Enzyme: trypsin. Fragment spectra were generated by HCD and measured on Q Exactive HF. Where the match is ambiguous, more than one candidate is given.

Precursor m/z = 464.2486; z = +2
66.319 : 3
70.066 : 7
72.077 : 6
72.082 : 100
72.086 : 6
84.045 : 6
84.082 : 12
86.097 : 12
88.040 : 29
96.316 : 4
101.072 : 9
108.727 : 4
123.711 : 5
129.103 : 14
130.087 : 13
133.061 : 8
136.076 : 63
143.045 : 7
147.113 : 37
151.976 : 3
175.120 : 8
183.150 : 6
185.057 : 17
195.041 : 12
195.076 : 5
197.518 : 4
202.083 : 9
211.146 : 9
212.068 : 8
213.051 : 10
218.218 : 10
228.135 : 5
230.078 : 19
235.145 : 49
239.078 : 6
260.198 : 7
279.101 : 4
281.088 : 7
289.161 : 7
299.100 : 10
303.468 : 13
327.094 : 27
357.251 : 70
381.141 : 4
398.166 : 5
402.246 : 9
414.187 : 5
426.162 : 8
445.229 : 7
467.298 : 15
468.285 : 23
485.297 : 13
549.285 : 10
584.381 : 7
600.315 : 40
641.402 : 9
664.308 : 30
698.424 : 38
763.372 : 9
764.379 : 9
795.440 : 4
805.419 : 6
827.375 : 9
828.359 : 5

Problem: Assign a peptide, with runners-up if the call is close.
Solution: DNGGVQPLK 99%

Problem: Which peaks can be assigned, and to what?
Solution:
ion	m/z
y1	147.113
y2	260.198
y3	357.251
y5	584.381
y6	641.402
y7	698.424
b2	230.078
y1-H2O	129.103
y1-NH3	130.087
y4-H2O	467.298
y4-NH3	468.285
y8-NH3	795.440
b2-H2O	212.068
b2-NH3	213.051
b4-NH3	327.094
b5-NH3	426.162
b8-H2O	763.372
a1	88.040
a2	202.083
int PL-CO	183.150
int PL	211.146
int VQ	228.135
P immonium	70.066
V immonium	72.082
Q-NH3 immonium	84.045
K-NH3 immonium	84.082
L/I immonium	86.097
Q immonium	101.072
Further peaks fit a co-eluting peptide: VYDM(+15.99)INR/2 at m/z 463.72, with y1 175.120, y2 289.161, y3 402.246, y4 549.285, y5 664.308, y6 827.375